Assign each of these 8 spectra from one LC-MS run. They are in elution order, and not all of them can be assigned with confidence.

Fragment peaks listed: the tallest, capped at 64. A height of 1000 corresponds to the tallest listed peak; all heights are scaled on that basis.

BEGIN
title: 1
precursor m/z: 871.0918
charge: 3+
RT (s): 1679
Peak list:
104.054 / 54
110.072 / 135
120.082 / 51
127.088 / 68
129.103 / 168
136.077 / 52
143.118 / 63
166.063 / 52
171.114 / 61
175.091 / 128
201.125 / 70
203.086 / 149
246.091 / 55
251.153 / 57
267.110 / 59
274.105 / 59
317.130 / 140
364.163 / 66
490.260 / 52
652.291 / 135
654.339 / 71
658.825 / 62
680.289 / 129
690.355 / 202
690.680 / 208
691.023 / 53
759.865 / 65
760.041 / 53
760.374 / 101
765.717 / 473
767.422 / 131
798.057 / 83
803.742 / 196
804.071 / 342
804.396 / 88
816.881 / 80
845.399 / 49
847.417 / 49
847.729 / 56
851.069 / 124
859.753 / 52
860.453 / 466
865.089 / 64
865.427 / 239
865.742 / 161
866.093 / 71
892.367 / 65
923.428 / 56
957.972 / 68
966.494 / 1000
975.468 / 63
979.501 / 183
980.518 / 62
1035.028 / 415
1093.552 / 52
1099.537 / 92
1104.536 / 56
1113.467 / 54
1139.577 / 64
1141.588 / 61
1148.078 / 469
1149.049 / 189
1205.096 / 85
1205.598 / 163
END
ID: AMNPEHPDLRGTAQNPDIFFQGR (high)
Modified residues: none
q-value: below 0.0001
From protein: Pyruvate:ferredoxin oxidoreductase (nifJ, A0A4P6HK05)
Location: 207-229
Peaks accounted for: 104.054 -> immonium M, 110.072 -> immonium H, 120.082 -> immonium F, 175.091 -> a(2), 203.086 -> b(2), 246.091 -> internal-MN, 267.110 -> internal-EH, 317.130 -> b(3), 364.163 -> internal-PEH, 490.260 -> y(8)^2, 652.291 -> a(6), 654.339 -> y(5), 680.289 -> b(6), 759.865 -> b(14)^2, 760.374 -> b(14)^2 isotope, 765.717 -> y(20)^3, 767.422 -> y(6), 816.881 -> b(15)^2, 847.417 -> y(22)^3, 860.453 -> y(15)^2, 865.089 -> parent-18^3, 865.427 -> parent-17^3, 892.367 -> b(8), 957.972 -> y(17)-17^2, 966.494 -> y(17)^2, 979.501 -> y(8), 1035.028 -> y(18)^2, 1093.552 -> y(9), 1099.537 -> y(19)^2, 1139.577 -> y(20)-17^2, 1148.078 -> y(20)^2, 1205.096 -> y(21)^2, 1205.598 -> y(21)^2 isotope

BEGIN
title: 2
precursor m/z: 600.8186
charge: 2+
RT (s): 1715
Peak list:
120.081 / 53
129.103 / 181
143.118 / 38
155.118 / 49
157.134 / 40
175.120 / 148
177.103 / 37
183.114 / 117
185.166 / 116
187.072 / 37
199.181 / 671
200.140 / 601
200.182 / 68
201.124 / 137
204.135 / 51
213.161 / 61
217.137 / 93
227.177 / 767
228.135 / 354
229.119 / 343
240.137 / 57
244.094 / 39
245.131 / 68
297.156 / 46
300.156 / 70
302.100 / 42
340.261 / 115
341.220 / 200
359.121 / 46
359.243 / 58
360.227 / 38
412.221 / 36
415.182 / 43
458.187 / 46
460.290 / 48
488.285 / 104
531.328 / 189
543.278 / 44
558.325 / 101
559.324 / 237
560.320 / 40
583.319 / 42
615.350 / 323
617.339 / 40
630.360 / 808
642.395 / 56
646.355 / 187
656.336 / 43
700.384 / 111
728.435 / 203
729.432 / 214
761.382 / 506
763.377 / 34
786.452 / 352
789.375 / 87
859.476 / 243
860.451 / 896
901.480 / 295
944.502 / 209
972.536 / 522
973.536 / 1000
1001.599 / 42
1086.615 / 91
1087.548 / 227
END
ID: LDADGVAAELAR (very high)
Modified residues: none
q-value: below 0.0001
From protein: DNA repair protein RecN (C3Y92_00310, A0A4P6HG89)
Location: 508-519
Peaks accounted for: 175.120 -> y(1), 201.124 -> a(2), 228.135 -> internal-GVA, 229.119 -> b(2), 244.094 -> internal-ADG, 300.156 -> b(3), 302.100 -> internal-DAD, 359.121 -> internal-DADG, 359.243 -> y(3), 415.182 -> b(4), 488.285 -> y(4), 559.324 -> y(5), 630.360 -> y(6), 729.432 -> y(7), 786.452 -> y(8), 901.480 -> y(9), 1087.548 -> y(11)
Another precursor seems to contribute: ILIVDDAAITR, charge 2, m/z 600.36; its peaks: 227.177 -> b(2), 340.261 -> b(3), 460.290 -> y(4), 531.328 -> y(5), 646.355 -> y(6), 761.382 -> y(7), 860.451 -> y(8), 973.536 -> y(9), 1086.615 -> y(10)

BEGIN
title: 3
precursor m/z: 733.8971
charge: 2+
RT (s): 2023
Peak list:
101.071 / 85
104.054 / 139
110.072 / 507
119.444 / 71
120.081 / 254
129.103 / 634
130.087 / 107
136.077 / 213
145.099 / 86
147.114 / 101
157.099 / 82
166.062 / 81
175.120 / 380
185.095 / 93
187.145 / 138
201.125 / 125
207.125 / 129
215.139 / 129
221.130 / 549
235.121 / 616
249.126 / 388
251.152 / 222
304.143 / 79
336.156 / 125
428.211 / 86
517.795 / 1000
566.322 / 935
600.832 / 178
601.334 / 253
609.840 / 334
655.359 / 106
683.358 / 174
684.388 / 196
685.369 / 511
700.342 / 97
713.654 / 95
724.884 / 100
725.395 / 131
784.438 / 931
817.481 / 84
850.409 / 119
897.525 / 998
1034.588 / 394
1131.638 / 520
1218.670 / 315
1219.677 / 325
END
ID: TFSPHLVSFYLR (very high)
Modified residues: none
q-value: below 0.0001
From protein: Arginine--tRNA ligase (argS, A0A4P6HNX3)
Location: 487-498
Peaks accounted for: 110.072 -> immonium H, 120.081 -> immonium F, 136.077 -> immonium Y, 157.099 -> internal-SP-28, 175.120 -> y(1), 185.095 -> internal-SP, 207.125 -> internal-PH-28, 221.130 -> a(2), 235.121 -> internal-PH, 249.126 -> b(2), 251.152 -> internal-HL, 336.156 -> b(3), 517.795 -> y(8)^2, 566.322 -> y(9)^2, 600.832 -> y(10)-18^2, 601.334 -> y(10)-18^2 isotope, 609.840 -> y(10)^2, 655.359 -> a(6), 683.358 -> b(6), 685.369 -> y(5), 724.884 -> parent-18^2, 725.395 -> parent-17^2, 784.438 -> y(6), 897.525 -> y(7), 1034.588 -> y(8), 1131.638 -> y(9), 1218.670 -> y(10), 1219.677 -> y(10) isotope

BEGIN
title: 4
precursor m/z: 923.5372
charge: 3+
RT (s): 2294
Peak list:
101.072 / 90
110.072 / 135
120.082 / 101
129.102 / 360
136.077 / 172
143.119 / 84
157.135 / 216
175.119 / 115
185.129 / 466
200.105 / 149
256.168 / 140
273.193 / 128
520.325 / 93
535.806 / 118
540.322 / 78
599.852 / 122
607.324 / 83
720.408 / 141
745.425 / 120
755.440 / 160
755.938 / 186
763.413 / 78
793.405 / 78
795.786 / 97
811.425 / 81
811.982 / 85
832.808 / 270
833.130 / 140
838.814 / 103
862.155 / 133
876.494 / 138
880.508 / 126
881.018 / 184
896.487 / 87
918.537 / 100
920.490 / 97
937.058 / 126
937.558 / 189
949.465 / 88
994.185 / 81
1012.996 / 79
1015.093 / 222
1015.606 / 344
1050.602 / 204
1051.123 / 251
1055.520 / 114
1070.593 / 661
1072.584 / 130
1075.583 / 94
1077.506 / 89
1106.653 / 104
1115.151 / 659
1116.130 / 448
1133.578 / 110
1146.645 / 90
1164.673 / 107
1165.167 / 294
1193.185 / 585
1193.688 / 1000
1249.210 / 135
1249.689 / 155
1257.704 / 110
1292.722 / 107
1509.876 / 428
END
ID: LAAQGVEAGVLHLPTIKPLDAEAVLSR (very high)
Modified residues: none
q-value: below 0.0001
From protein: Transketolase (C3Y92_20410, A0A4P6HQP4)
Location: 203-229
Peaks accounted for: 101.072 -> immonium Q, 110.072 -> immonium H, 157.135 -> a(2), 175.119 -> y(1), 185.129 -> b(2), 200.105 -> internal-AQ, 256.168 -> b(3), 535.806 -> y(10)^2, 540.322 -> b(6), 599.852 -> y(11)^2, 720.408 -> b(15)-18^2, 745.425 -> y(7), 755.440 -> y(14)^2, 755.938 -> y(14)^2 isotope, 811.982 -> y(15)^2, 862.155 -> y(25)^3, 880.508 -> y(16)^2, 896.487 -> b(10), 937.058 -> y(17)^2, 937.558 -> y(17)^2 isotope, 1015.093 -> y(19)^2, 1050.602 -> y(20)^2, 1070.593 -> y(10), 1115.151 -> y(21)^2, 1146.645 -> b(12), 1164.673 -> y(22)^2, 1193.185 -> y(23)^2, 1193.688 -> y(23)^2 isotope, 1292.722 -> y(25)^2, 1509.876 -> y(14)

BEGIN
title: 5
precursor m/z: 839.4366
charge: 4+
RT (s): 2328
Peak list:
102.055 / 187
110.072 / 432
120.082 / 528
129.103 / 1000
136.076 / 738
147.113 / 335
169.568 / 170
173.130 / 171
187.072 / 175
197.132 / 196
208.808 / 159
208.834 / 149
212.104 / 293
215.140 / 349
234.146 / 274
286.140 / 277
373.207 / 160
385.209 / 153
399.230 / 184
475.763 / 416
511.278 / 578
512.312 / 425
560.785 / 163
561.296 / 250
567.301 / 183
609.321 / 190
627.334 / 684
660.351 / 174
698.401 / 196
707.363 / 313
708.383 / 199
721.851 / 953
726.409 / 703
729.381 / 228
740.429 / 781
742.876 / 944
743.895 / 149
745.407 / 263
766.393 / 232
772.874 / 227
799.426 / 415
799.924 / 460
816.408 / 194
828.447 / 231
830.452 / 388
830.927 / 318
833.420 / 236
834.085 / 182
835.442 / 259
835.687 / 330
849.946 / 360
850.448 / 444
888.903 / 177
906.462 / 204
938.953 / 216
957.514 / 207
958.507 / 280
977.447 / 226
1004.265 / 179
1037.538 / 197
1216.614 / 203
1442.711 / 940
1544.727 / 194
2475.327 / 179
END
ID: KSGDLAGALHAYTQALTLTPEDENIHFNISK (high)
Modified residues: none
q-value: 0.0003
From protein: Response regulator (C3Y92_13530, A0A4P6HS63)
Location: 269-299
Peaks accounted for: 102.055 -> immonium E, 110.072 -> immonium H, 120.082 -> immonium F, 129.103 -> y(1)-18, 136.076 -> immonium Y, 147.113 -> y(1), 234.146 -> y(2), 286.140 -> internal-GDL, 373.207 -> y(6)^2, 475.763 -> b(10)^2, 511.278 -> b(11)^2, 707.363 -> b(14)^2, 721.851 -> y(12)^2, 742.876 -> b(15)^2, 745.407 -> y(6), 799.426 -> b(16)^2, 799.924 -> b(16)^2 isotope, 849.946 -> b(17)^2, 850.448 -> b(17)^2 isotope, 1216.614 -> y(10), 1442.711 -> y(12)

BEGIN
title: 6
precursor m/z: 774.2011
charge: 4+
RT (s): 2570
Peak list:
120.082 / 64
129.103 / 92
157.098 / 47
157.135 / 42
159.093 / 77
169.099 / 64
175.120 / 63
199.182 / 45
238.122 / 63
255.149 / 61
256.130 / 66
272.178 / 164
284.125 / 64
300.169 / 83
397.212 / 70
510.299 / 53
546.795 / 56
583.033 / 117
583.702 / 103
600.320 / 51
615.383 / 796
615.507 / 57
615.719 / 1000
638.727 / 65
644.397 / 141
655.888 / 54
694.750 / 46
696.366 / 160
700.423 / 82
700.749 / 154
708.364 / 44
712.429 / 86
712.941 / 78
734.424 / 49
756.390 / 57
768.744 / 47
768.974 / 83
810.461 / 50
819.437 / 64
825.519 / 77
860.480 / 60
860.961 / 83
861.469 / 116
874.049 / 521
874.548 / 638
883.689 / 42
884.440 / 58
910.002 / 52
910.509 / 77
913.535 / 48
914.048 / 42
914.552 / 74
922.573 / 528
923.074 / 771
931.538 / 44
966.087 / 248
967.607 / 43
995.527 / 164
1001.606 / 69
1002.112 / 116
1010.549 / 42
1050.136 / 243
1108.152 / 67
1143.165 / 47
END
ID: WLGPELLADPASPPLLLQKPRPPLFTAR (high)
Modified residues: none
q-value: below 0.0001
From protein: Acylneuraminate cytidylyltransferase (C3Y92_03640, A0A4P6HGZ9)
Location: 262-289
Peaks accounted for: 120.082 -> immonium F, 159.093 -> immonium W, 169.099 -> internal-PA, 175.120 -> y(1), 238.122 -> internal-PAS-18, 256.130 -> internal-PAS, 272.178 -> a(2), 284.125 -> internal-GPE, 300.169 -> b(2), 397.212 -> internal-LGPE, 583.033 -> y(15)^3, 615.383 -> y(16)^3, 615.719 -> y(16)^3 isotope, 644.397 -> y(17)^3, 655.888 -> y(11)^2, 696.366 -> b(6), 700.423 -> y(19)^3, 712.429 -> y(12)^2, 768.974 -> y(13)^2, 825.519 -> y(14)^2, 874.049 -> y(15)^2, 874.548 -> y(15)^2 isotope, 914.048 -> y(16)-17^2, 914.552 -> y(16)-17^2 isotope, 922.573 -> y(16)^2, 923.074 -> y(16)^2 isotope, 966.087 -> y(17)^2, 995.527 -> b(9), 1001.606 -> y(18)^2, 1002.112 -> y(18)^2 isotope, 1050.136 -> y(19)^2, 1143.165 -> y(21)^2

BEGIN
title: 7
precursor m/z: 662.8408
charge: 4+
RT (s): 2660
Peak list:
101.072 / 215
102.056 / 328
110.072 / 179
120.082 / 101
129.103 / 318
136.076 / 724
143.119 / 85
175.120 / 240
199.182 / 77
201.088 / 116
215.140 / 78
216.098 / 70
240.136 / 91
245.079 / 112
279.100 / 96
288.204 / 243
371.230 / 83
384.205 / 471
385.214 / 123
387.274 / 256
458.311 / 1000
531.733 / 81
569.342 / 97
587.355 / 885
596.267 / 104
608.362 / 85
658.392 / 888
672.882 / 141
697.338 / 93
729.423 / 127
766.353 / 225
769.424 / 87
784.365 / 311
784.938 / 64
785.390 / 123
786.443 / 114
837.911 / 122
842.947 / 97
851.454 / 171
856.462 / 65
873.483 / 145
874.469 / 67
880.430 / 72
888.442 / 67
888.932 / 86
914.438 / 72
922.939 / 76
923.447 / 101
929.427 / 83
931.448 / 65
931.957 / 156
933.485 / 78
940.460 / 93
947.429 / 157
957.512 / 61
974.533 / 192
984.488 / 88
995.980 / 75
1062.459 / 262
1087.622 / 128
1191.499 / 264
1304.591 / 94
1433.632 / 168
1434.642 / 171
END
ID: FVHPDTSYDELEKLTSQAEAVLR (very high)
Modified residues: none
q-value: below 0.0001
From protein: Serine--tRNA ligase (serS, A0A4V0YRA5)
Location: 288-310
Peaks accounted for: 101.072 -> immonium Q, 102.056 -> immonium E, 110.072 -> immonium H, 120.082 -> immonium F, 136.076 -> immonium Y, 175.120 -> y(1), 201.088 -> internal-AE, 215.140 -> internal-LT, 216.098 -> internal-SQ, 245.079 -> internal-DE, 279.100 -> internal-YD, 288.204 -> y(2), 371.230 -> internal-LEK, 384.205 -> b(3), 385.214 -> y(7)-17^2, 387.274 -> y(3), 458.311 -> y(4), 531.733 -> b(9)^2, 569.342 -> y(5)-18, 587.355 -> y(5), 608.362 -> y(11)^2, 658.392 -> y(6), 672.882 -> y(12)^2, 697.338 -> b(6), 729.423 -> y(13)^2, 766.353 -> b(7)-18, 769.424 -> y(7)-17, 784.365 -> b(7), 784.938 -> y(14)-18^2, 786.443 -> y(7), 837.911 -> b(14)^2, 842.947 -> y(15)-17^2, 851.454 -> y(15)^2, 856.462 -> y(8)-17, 873.483 -> y(8), 888.442 -> b(15)^2, 922.939 -> b(16)-18^2, 923.447 -> b(16)-17^2, 929.427 -> b(8)-18, 931.957 -> b(16)^2, 947.429 -> b(8), 957.512 -> y(9)-17, 974.533 -> y(9), 995.980 -> b(17)^2, 1062.459 -> b(9), 1087.622 -> y(10), 1191.499 -> b(10), 1304.591 -> b(11), 1433.632 -> b(12), 1434.642 -> b(12) isotope

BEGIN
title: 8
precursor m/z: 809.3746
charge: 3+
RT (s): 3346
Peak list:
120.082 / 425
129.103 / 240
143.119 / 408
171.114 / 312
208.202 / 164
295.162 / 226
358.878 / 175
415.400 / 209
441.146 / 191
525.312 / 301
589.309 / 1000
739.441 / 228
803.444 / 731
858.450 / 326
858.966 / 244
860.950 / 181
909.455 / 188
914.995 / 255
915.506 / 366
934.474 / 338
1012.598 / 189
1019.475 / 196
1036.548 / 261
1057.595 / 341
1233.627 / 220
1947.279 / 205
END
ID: AVMDEMFEYFQTMTLPAM(ox)VR (low)
Peaks accounted for: 120.082 -> immonium F, 143.119 -> a(2), 171.114 -> b(2), 295.162 -> y(5)^2, 525.312 -> y(5)-64, 589.309 -> y(5), 739.441 -> y(7)-64, 803.444 -> y(7), 934.474 -> y(8)

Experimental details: Sample details: material: cells; genotype: wild type; treatment: electron donor: methanol; dose: 20 mM; medium: sulfate basal medium with cobalt and vitamin B12; time: mid-exponential phase. Enzyme: trypsin. Measured on Orbitrap Exploris 480 (HCD).